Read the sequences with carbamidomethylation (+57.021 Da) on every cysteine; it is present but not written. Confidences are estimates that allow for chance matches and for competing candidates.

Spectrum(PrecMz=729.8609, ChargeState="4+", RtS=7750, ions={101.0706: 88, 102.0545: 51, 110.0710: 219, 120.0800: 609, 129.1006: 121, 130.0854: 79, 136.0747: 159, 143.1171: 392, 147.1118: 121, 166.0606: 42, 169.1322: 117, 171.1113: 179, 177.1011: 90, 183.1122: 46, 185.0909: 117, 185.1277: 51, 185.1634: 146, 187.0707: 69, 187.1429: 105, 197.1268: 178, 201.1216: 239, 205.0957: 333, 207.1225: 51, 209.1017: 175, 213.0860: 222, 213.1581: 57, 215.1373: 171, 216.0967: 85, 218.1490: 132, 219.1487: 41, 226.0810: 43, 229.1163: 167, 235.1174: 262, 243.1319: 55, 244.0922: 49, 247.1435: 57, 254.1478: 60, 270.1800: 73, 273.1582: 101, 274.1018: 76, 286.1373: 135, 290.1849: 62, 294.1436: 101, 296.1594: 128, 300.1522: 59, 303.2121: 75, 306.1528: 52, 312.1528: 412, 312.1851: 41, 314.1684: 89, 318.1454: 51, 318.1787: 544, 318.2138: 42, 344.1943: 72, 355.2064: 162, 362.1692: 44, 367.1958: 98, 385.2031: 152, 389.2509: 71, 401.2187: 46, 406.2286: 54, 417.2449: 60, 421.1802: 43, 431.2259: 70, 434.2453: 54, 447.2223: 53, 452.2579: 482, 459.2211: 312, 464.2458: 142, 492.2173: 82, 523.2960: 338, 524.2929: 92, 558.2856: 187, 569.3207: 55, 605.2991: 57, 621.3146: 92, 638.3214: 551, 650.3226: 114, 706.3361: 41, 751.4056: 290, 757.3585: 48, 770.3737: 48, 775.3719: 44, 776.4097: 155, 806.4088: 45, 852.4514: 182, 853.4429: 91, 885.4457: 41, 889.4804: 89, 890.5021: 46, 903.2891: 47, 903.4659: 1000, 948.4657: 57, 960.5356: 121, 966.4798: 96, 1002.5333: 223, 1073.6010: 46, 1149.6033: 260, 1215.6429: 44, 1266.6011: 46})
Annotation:
ion	m/z
y1	147.1118
y2	218.1490
y3	355.2064
y4	452.2579
y5	523.2960
y6	638.3214
y7	751.4056
y8	852.4514
y12	1266.6011
b2	205.0957
b3	318.1787
b4	417.2449
y1-H2O	129.1006
y1-NH3	130.0854
y2-NH3	201.1216
y4-H2O	434.2453
a2	177.1011
a3	290.1849
a4	389.2509
GIV internal	270.1800
TGD internal	274.1018
VEG internal	286.1373
EGL internal	300.1522
APH internal	306.1528
GLM[+15.9949] internal	318.1454
LM[+15.9949]T internal	362.1692
DAPH internal	421.1802
immonium Q	101.0706
immonium E	102.0545
immonium H	110.0710
immonium F	120.0800
immonium Y	136.0747
Assignment: FGIVEGLM[+15.9949]TTIHAYTGDQNTLDAPHAK
Match probability: 99%
Other candidates: none close
Monoisotopic mass: 2915.4124 Da | Intensity explained: 41% | Residues whose order the peaks leave open: F1-G2, E5-T15, G16-N19

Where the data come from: The peptides result from digestion with trypsin. Instrument used: Q Exactive. Fragmentation used: HCD.